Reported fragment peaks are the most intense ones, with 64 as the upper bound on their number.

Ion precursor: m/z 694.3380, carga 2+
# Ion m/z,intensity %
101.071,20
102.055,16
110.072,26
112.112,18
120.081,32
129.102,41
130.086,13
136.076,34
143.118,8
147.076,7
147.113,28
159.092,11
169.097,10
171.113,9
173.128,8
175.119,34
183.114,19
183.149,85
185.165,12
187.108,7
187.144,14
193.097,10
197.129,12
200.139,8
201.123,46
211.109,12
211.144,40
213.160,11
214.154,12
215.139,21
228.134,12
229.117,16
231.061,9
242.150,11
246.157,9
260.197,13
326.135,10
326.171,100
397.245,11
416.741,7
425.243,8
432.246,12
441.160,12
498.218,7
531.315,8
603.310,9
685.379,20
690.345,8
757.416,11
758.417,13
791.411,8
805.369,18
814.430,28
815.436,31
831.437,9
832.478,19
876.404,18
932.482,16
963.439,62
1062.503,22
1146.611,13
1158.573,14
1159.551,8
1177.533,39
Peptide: [Delta:H(2)C(2)]-ALDVSASDDEIAR
Probability correct: 0.70
Other candidates: none
Observed mass: 1386.661 Da
Identified fragments: 102.06 (imm E) | 175.12 (y1) | 183.15 (a2) | 211.14 (b2) | 246.16 (y2) | 326.17 (b3) | 397.25 (a4) | 425.24 (b4) | 603.31 (y5) | 805.37 (y7) | 876.40 (y8) | 963.44 (y9) | 1062.50 (y10) | 1177.53 (y11)

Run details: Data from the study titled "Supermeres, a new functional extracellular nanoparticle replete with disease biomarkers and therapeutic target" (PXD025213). The sample was prepared from Homo sapiens. Digestion of the proteins employed trypsin. MS instrument: Q Exactive Plus | fragmentation: HCD.